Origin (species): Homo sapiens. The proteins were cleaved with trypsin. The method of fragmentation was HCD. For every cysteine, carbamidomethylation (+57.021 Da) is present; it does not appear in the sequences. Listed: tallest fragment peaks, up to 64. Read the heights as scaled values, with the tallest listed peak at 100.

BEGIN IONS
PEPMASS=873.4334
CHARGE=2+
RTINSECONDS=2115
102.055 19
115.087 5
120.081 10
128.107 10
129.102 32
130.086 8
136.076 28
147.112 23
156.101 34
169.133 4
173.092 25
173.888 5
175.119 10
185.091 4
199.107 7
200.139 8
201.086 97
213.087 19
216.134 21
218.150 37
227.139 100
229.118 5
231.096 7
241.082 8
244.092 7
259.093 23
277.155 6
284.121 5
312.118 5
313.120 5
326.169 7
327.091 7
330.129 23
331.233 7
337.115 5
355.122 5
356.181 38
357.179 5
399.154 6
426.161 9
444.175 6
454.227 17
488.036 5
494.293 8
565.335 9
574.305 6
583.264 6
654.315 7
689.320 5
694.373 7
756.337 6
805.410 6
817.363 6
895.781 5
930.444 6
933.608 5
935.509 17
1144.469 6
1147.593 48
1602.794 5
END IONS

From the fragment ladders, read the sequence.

The precursor, m/z 873.4334 with charge state 2+, has neutral mass 1744.852 Da.

From a start of water plus a proton (19.018), the y ions read from the C-terminal end:
y1 147.112: +128.094 = K
y2 218.150: +71.038 = A
y3 331.233: +113.083 = L/I
y4 494.293: +163.060 = Y
y5 565.335: +71.042 = A
y6 694.373: +129.038 = E
y8 935.509: +241.136 = a gap that fits L/I + Q (order open)
y10 1147.593: +212.084 = a gap that fits D + P (order open)
Gap between the last y ion and the whole peptide (MH+): 598.27 = an open gap

Here is the b series, read from the N-terminus and starting from a proton (1.007):
b1 156.101: +155.094 = L/I with the terminal +42.01
b2 227.139: +71.038 = A
b3 356.181: +129.042 = E

b 356.181 plus y 1147.593 differs from the neutral mass plus two protons by 243.09 = a gap that fits D + Q, or E + N, or G + W (order open)

These steps get as far as (ac)-LAE<243.09><212.084><241.136>EAYLAK, leaving the gaps open. L = Leu or Ile.

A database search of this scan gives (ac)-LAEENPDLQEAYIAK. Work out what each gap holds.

EN weighs 243.086, for the gap of 243.09.
PD weighs 212.080, for the gap of 212.084.
LQ weighs 241.143, for the gap of 241.136.
The whole peptide comes to 1744.852 Da, against 1744.852 measured.

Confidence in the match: very strong, 99%
Explained peaks: {"102.055": "imm(E)", "128.107": "a1", "129.102": "y1-H2O", "130.086": "y1-NH3", "136.076": "imm(Y)", "147.112": "y1", "156.101": "b1", "173.092": "int AE-CO", "185.091": "int PD-CO", "200.139": "y2-H2O", "201.086": "int AE", "213.087": "int PD", "218.150": "y2", "227.139": "b2", "229.118": "int DL", "231.096": "int EE-CO", "241.082": "int EE-H2O", "244.092": "int EN", "259.093": "int EE", "277.155": "int YI", "312.118": "int AEE-H2O", "326.169": "int PDL", "330.129": "int AEE", "331.233": "y3", "356.181": "b3", "454.227": "int PDLQ", "494.293": "y4", "565.335": "y5", "574.305": "y10++", "694.373": "y6", "805.410": "y7-NH3", "935.509": "y8", "1147.593": "y10"}